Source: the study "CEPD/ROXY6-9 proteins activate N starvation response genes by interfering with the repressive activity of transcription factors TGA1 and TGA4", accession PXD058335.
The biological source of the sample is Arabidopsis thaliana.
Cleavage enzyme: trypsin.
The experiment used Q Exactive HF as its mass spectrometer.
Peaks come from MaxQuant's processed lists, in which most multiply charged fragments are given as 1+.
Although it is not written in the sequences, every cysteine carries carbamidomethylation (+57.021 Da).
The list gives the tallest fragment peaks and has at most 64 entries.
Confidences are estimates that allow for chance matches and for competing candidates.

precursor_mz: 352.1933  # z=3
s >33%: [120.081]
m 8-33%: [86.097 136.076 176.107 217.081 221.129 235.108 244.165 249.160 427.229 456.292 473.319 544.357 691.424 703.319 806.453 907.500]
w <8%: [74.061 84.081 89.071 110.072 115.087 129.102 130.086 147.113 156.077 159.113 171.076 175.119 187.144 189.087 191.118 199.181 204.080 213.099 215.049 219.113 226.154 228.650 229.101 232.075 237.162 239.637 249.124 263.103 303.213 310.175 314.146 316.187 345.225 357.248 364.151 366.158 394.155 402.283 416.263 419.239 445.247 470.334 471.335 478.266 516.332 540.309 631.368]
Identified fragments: 147.113 y1, 74.061 y1^2+, 303.213 y2, 402.283 y3, 473.319 y4, 237.162 y4^2+, 544.357 y5, 691.424 y6, 806.453 y7, 907.500 y8, 249.124 b2, 364.151 b3, 129.102 y1-18, 130.086 y1-17, 456.292 y4-17, 228.650 y4-17^2+, 445.247 y8-18^2+, 221.129 a2, 189.087 TD-28 internal, 191.118 FA-28 internal, 217.081 TD internal, 219.113 FA internal, 235.108 DF-28 internal, 263.103 DF internal, 84.081 Imm-K-17, 120.081 Imm-F
Candidates, best first:
1. FTDFAAVRK [near certain]
Mods: none
Formula: C49H75N13O13
Calculated monoisotopic mass: 1053.5607 Da
Backbone bonds with an ion: 8 of 8
Neutral mass: 1053.558 Da